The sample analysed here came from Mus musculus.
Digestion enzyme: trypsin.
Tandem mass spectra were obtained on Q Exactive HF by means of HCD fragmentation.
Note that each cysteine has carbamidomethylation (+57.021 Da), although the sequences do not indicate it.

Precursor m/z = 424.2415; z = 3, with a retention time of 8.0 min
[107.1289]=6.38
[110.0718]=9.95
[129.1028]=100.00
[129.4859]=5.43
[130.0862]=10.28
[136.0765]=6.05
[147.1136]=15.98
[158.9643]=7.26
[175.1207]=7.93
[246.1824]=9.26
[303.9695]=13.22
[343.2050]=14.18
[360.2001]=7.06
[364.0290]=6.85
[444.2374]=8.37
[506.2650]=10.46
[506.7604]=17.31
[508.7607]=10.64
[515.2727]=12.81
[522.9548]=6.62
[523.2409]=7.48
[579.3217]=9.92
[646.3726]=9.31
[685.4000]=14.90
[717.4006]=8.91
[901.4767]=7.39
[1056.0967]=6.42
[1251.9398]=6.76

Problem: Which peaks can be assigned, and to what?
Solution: y1-H2O at 129.1028; y1-NH3 at 130.0862; y1 at 147.1136; y2 at 246.1824; y6^2 at 343.2050; y9-H2O^2 at 506.2650; y9-NH3^2 at 506.7604; y9^2 at 515.2727; y10^2 at 579.3217; y6 at 685.4000; y8 at 901.4767

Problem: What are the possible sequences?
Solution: LKQSEPGREVK
Confidence: 99%

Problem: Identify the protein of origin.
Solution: Threonine--tRNA ligase 2, cytoplasmic (Tars3, Q8BLY2), residues 105 to 115.

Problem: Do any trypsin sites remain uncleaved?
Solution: Count: 2. Location: after K2 and R8.

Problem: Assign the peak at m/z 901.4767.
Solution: m/z 901.4767, ion y8, the last 8 residues (SEPGREVK), charge 1+.

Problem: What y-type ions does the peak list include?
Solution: y1, y2, y6, y8, y9 and y10.